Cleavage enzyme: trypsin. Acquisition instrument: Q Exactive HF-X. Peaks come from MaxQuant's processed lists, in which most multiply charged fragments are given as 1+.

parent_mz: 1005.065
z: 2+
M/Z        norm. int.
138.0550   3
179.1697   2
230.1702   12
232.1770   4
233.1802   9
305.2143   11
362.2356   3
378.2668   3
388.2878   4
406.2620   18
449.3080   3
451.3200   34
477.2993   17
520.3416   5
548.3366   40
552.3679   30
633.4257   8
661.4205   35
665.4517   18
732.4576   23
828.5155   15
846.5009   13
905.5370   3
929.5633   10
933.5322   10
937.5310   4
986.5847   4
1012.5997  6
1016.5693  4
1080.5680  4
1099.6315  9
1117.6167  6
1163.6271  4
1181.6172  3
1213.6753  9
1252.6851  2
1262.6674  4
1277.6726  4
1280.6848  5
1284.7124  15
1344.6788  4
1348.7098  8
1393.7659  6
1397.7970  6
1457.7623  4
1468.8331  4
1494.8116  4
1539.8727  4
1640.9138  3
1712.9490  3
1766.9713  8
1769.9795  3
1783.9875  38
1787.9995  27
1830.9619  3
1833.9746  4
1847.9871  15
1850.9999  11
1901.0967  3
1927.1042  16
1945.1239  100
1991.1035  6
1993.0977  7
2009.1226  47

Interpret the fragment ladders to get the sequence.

Precursor at m/z 1005.065 and 2+, hence neutral mass 2008.115 Da.

The y ions, taken from the C-terminus, build up from water plus a proton (19.018):
y1 451.3200: +432.3022 = K(+304.21)
y2 552.3679: +101.0479 = T
y3 665.4517: +113.0838 = L/I
y4 828.5155: +163.0638 = Y
y5 929.5633: +101.0478 = T
y7 1163.6271: +234.0638 = possibly M(+15.99) + S
y8 1277.6726: +114.0455 = N
y9 1348.7098: +71.0372 = A
MH+ exceeds the last y ion by 660.41, corresponding to a gap (residues unknown)

b ladder, read from the N-terminal end, beginning with a proton (1.007):
b1 406.2620: +405.2547 = T with the terminal +304.21
b2 477.2993: +71.0373 = A
b3 548.3366: +71.0373 = A
b4 661.4205: +113.0839 = L/I
b5 732.4576: +71.0371 = A
b6 846.5009: +114.0433 = N
b7 933.5322: +87.0313 = S
b8 1080.5680: +147.0358 = M(+15.99)
b9 1181.6172: +101.0492 = T
b10 1344.6788: +163.0616 = Y
b11 1457.7623: +113.0835 = L/I
Delta (MH+ - H2O - last b): 533.35 = possibly K(+304.21) + T

Matched peptide: [+304.2071]-TAAIANSM[+15.9949]TYLTK[+304.2071]. Calculated mass: 2008.116 Da. These steps cannot tell L from I.

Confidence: confident
Identified fragments: cleaved tag (305.21), a1+ (378.27), b1+ (406.26), a2+ (449.31), y1+ (451.32), b2+ (477.30), a3+ (520.34), b3+ (548.34), y2+ (552.37), a4+ (633.43), b4+ (661.42), y3+ (665.45), b5+ (732.46), y4+ (828.52), b6+ (846.50), a7+ (905.54), y5+ (929.56), b7+ (933.53), y6-CH4SO+ (1012.60), b8-CH4SO+ (1016.57), b8+ (1080.57), y7-CH4SO+ (1099.63), b9-CH4SO+ (1117.62), y7+ (1163.63), b9+ (1181.62), y8-CH4SO+ (1213.68), y8+ (1277.67), b10-CH4SO+ (1280.68), y9-CH4SO+ (1284.71), b10+ (1344.68), y9+ (1348.71), b11-CH4SO+ (1393.77), y10-CH4SO+ (1397.80), b11+ (1457.76), y11-CH4SO+ (1468.83), b12-CH4SO+ (1494.81), y12-CH4SO+ (1539.87), prec+ (2009.12)